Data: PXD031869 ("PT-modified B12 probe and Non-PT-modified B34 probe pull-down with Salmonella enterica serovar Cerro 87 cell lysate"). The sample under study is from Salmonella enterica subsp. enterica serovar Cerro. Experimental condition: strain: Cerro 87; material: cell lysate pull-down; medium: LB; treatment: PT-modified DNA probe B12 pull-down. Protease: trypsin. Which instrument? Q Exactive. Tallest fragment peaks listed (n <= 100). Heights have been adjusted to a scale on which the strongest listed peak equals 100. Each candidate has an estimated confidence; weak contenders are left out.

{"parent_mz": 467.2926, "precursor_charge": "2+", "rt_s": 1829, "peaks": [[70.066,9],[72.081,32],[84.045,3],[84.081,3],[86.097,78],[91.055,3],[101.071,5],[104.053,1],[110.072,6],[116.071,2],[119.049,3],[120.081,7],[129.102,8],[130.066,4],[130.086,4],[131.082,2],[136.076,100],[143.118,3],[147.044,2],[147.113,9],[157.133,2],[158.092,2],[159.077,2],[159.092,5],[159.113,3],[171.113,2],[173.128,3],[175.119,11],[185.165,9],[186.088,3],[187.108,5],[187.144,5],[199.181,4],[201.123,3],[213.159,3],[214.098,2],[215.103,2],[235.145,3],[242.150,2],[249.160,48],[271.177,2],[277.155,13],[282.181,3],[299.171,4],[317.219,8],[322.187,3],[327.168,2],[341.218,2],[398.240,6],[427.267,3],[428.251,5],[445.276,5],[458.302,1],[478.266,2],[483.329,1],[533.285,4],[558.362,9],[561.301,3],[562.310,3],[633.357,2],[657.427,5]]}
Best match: YLVIQGIK - very high
Modified residues: none
Elemental formula: C45H76N10O11
Monoisotopic mass: 932.5695 Da
Mass error: +1.2 ppm
Share of listed intensity explained: 77%
Precursor neutral mass: 932.571 Da
Residues the ladder does not order: Y1-L2, G6-I7
Peak identities:
147.11: y1+ +K
317.22: y3+ +GI
445.28: y4+ +Q
558.36: y5+ +I
657.43: y6+ +V
277.16: b2+ +YL
129.10: y1-H2O+
130.09: y1-NH3+
427.27: y4-H2O+
428.25: y4-NH3+
249.16: a2+
143.12: int. GI-CO
158.09: int. QG-CO
171.11: int. GI
185.17: int. LV-CO
186.09: int. QG
213.16: int. LV
242.15: int. IQ
299.17: int. IQG
341.22: int. VIQ
398.24: int. VIQG
72.08: Imm-V
84.05: Imm-Q-NH3
84.08: Imm-K-NH3
86.10: Imm-L/I
101.07: Imm-Q
136.08: Imm-Y